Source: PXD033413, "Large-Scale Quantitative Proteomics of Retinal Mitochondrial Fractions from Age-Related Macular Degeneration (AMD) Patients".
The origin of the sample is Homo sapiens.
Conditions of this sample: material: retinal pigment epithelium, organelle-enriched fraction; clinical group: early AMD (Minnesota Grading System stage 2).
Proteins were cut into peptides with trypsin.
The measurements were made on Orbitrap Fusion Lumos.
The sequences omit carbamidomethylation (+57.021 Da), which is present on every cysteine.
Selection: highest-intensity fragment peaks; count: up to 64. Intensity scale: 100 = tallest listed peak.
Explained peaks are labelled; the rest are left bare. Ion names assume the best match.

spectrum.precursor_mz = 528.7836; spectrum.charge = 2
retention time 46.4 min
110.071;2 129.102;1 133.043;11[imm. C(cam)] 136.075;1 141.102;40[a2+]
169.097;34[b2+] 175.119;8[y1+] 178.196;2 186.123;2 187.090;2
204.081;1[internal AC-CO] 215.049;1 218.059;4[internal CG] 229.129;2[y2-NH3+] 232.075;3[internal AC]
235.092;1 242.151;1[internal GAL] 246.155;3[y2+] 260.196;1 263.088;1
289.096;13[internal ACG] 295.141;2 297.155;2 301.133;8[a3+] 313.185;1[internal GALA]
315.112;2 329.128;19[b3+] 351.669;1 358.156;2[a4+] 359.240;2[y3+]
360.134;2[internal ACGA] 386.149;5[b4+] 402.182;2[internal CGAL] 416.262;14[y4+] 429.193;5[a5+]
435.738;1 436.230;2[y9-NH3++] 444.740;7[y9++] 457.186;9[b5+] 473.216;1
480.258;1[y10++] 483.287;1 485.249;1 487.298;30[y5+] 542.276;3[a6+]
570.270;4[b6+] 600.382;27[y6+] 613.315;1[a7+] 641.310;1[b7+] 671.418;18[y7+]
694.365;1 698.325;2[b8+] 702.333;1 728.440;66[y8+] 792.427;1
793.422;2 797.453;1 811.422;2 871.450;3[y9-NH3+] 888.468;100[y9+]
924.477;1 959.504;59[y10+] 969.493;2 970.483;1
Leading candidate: PACGALAGLAR (99%)
Modified residues: only the fixed ones; Precursor error: -1.8 ppm; Share of listed intensity explained: 93%; Cleavages seen: 10 of 10; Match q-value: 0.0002; Protein: Monocarboxylate transporter 3 (SLC16A8, O95907); Protein positions: 304-314; Neutral mass: 1055.553 Da; Stretches of unproven order: none